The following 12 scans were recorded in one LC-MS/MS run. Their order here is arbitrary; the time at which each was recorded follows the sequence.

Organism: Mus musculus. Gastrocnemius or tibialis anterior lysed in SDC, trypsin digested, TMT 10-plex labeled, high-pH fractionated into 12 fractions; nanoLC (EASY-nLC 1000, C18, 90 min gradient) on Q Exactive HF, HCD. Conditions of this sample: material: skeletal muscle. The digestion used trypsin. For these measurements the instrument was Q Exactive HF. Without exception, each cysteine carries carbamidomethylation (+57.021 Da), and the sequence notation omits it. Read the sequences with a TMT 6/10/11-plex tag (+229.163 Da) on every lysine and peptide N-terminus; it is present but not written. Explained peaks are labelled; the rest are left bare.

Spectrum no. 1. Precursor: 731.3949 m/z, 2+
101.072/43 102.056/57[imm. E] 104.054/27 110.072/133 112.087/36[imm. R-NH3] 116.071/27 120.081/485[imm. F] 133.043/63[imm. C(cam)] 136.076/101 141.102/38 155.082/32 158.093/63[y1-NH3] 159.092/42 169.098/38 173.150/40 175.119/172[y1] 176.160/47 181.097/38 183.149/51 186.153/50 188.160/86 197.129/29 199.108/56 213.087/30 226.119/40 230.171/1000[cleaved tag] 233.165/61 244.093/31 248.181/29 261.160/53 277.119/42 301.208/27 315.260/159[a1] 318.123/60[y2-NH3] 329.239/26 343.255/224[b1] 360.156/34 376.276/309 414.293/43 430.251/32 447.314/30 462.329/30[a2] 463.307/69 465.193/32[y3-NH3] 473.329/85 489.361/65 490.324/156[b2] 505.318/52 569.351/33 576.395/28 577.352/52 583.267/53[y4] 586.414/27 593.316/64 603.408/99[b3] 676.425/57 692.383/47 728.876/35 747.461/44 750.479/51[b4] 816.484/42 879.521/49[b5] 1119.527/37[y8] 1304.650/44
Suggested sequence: LFIFETFCR (99%)
Eluted at 88.8 min

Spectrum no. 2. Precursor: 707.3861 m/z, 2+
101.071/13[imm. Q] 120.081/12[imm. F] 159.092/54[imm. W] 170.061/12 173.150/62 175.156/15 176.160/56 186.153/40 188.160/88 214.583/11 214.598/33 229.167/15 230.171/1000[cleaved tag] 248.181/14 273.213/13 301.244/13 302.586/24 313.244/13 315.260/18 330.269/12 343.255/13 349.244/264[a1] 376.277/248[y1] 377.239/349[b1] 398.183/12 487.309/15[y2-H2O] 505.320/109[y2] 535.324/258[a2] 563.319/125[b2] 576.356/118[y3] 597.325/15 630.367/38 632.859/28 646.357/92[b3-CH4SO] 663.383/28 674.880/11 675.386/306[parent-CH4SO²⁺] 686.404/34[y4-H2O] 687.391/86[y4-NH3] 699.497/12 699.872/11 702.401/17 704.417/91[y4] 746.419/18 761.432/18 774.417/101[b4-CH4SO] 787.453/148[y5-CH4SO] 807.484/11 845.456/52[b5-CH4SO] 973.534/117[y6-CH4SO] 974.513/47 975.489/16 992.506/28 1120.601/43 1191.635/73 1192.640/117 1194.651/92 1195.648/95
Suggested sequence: FWM[Oxidation]QAEK (99%)
Eluted at 45.5 min

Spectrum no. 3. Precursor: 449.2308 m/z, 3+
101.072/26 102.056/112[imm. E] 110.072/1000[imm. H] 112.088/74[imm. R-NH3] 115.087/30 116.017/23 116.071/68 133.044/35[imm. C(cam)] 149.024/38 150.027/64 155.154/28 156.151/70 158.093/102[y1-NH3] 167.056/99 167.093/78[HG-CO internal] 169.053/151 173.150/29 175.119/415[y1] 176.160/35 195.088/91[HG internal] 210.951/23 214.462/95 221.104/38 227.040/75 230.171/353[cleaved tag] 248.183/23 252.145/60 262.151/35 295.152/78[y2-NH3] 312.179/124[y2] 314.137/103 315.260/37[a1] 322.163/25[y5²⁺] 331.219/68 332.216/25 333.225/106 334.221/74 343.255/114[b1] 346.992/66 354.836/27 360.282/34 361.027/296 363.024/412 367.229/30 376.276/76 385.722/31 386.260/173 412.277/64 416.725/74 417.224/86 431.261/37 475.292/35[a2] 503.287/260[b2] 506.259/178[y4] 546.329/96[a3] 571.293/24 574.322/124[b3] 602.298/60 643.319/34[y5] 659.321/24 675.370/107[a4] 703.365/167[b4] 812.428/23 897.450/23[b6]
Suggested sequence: LCAEHGHHR (99%)
Eluted at 12.3 min

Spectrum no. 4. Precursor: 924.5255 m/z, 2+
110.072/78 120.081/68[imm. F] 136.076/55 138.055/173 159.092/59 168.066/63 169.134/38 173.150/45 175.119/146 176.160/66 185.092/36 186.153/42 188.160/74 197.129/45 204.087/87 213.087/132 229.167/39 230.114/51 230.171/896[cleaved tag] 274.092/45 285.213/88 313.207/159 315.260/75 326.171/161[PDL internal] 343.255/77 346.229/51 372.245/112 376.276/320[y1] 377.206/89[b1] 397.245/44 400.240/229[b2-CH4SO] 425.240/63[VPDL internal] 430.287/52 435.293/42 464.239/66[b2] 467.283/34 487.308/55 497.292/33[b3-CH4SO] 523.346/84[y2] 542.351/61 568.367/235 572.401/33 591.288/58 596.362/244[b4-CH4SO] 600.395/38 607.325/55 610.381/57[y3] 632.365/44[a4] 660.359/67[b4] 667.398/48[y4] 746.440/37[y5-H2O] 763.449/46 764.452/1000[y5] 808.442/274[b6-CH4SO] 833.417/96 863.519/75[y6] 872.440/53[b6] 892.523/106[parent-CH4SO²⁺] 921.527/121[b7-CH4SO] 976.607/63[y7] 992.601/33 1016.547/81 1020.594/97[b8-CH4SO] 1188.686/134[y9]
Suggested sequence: M[Oxidation]SPVPDLVPGSFK (99%)
Eluted at 71.7 min

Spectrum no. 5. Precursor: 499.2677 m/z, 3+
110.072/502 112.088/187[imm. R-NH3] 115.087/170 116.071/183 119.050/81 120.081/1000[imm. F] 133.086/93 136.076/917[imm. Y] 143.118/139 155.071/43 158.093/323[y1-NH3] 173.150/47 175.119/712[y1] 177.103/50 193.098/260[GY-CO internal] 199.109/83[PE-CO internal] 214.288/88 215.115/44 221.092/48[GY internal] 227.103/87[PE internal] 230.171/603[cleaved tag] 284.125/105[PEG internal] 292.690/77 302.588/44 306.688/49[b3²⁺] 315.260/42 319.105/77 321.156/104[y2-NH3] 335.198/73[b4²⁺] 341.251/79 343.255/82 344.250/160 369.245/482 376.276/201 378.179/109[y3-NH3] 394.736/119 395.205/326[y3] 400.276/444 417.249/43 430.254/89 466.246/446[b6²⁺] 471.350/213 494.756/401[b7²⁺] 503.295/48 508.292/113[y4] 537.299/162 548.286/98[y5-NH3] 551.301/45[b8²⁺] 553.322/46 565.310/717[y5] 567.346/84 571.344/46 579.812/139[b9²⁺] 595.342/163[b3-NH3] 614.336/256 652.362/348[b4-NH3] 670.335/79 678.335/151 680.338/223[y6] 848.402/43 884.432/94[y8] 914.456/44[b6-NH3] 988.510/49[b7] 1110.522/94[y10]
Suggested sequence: RPEGFDGLGYR (99%)
Eluted at 41.2 min

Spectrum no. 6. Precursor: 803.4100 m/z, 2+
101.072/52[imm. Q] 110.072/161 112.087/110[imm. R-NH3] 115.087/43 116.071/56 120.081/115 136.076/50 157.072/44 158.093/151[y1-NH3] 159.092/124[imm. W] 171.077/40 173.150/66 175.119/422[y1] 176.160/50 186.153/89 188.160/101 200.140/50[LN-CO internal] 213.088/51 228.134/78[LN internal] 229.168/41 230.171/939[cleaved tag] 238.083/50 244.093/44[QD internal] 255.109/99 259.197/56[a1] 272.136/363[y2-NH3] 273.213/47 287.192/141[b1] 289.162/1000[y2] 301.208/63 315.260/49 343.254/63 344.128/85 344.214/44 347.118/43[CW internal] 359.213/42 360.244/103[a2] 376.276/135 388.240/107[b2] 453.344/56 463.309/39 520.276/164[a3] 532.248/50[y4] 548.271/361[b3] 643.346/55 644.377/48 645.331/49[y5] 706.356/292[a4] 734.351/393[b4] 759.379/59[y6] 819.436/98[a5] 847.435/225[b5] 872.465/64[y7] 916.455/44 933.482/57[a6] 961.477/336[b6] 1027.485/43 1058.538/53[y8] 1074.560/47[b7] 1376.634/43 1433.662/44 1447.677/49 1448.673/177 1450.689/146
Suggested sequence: GTCWLNIQDNR (99%)
Eluted at 50.3 min

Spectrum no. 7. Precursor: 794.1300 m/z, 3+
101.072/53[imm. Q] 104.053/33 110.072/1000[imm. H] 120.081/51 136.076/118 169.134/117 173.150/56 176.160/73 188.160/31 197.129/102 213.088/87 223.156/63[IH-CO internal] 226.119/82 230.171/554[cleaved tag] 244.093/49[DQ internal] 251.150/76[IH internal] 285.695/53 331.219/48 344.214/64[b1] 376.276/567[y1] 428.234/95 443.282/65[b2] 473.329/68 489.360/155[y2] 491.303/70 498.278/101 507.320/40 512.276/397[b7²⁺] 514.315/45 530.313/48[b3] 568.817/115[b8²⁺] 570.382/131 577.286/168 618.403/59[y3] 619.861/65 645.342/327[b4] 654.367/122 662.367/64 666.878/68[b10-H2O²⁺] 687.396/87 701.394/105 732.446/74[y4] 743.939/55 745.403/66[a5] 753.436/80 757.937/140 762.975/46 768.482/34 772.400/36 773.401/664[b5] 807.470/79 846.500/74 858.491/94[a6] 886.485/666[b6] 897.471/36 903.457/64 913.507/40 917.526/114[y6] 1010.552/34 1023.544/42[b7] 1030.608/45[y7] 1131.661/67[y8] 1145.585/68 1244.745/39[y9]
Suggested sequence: NVSDQIHLITLANNELK (99%)
Eluted at 71.3 min

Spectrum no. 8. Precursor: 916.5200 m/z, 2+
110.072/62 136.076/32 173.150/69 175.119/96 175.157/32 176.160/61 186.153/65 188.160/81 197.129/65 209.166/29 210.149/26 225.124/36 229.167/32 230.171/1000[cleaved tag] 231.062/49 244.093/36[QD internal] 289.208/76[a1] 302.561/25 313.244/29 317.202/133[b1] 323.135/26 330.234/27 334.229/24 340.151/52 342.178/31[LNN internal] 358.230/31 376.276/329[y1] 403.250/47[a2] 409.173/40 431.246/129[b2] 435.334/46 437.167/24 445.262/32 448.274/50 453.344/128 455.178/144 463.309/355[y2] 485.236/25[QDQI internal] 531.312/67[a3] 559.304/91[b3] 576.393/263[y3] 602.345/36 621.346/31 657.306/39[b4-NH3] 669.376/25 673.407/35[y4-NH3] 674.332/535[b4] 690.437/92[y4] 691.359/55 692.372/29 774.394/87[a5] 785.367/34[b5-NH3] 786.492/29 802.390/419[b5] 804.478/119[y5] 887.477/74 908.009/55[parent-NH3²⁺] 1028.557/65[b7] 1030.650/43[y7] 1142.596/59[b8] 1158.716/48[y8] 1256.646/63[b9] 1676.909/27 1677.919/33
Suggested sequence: SNQDQILNNLSK (99%)
Eluted at 50.3 min

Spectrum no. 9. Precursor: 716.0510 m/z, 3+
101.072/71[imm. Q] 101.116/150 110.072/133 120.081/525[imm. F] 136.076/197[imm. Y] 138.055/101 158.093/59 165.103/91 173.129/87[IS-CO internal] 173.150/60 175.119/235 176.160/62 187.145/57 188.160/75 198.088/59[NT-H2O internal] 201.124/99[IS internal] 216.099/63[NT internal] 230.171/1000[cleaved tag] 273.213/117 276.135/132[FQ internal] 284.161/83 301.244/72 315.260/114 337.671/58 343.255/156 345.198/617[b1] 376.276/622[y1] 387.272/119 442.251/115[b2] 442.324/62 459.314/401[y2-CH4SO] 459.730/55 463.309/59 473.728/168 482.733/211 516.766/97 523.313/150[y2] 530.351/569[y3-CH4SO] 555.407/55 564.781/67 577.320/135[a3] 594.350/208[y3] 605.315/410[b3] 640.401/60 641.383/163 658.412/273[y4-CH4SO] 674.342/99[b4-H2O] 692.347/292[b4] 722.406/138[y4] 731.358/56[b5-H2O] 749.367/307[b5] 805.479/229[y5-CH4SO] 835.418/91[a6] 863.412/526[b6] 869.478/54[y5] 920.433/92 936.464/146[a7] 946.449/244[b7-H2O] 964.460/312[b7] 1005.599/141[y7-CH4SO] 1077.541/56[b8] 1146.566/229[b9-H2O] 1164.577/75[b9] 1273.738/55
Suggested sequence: DPYSGNTISLFQAM[Oxidation]K (99%)
Eluted at 62.9 min

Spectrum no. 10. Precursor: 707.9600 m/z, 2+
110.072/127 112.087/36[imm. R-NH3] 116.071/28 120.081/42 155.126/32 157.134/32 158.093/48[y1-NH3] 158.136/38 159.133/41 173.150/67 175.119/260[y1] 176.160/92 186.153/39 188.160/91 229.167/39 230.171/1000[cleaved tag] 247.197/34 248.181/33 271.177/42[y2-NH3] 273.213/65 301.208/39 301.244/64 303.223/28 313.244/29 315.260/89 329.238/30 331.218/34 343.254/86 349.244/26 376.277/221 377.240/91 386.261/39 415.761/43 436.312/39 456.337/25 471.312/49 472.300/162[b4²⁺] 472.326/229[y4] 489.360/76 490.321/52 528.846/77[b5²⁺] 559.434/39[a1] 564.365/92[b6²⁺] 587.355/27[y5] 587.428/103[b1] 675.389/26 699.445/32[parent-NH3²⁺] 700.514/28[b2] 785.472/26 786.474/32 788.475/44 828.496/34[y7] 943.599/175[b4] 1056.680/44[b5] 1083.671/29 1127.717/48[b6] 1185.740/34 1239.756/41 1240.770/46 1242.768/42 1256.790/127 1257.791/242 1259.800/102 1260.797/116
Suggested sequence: KIQDLAIR (90%)
Eluted at 37.5 min

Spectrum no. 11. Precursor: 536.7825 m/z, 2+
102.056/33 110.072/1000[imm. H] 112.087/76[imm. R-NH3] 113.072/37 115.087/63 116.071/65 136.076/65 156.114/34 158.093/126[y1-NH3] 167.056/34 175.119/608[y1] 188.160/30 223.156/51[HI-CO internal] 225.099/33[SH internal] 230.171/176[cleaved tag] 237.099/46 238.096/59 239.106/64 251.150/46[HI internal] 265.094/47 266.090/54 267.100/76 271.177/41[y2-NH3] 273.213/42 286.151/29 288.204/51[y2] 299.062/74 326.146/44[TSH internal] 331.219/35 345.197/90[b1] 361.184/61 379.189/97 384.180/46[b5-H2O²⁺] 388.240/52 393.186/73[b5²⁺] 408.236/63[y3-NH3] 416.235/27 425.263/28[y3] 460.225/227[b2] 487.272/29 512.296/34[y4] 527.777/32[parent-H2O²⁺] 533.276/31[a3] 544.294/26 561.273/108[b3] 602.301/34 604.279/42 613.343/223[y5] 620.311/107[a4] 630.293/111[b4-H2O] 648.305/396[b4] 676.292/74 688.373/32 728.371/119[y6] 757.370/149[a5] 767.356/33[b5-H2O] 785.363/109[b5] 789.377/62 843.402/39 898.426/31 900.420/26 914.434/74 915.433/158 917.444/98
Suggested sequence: DDTSHIR (90%)
Eluted at 15.4 min

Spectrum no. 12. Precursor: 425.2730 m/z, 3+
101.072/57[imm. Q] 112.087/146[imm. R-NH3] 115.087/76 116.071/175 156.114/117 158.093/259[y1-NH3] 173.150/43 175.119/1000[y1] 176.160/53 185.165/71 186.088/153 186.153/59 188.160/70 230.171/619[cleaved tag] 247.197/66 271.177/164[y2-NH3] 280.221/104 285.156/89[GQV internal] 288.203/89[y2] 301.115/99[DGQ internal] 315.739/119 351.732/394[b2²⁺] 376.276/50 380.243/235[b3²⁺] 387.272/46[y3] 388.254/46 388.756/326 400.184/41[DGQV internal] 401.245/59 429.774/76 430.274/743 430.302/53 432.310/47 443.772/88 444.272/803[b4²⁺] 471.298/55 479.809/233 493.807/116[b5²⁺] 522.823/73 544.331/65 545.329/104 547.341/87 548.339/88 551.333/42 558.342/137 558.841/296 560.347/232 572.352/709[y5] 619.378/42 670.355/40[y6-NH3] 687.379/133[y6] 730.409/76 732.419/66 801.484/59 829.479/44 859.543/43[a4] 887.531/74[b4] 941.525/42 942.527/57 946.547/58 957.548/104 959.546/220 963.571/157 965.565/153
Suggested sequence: KDGQVLR (99%)
Eluted at 22.7 min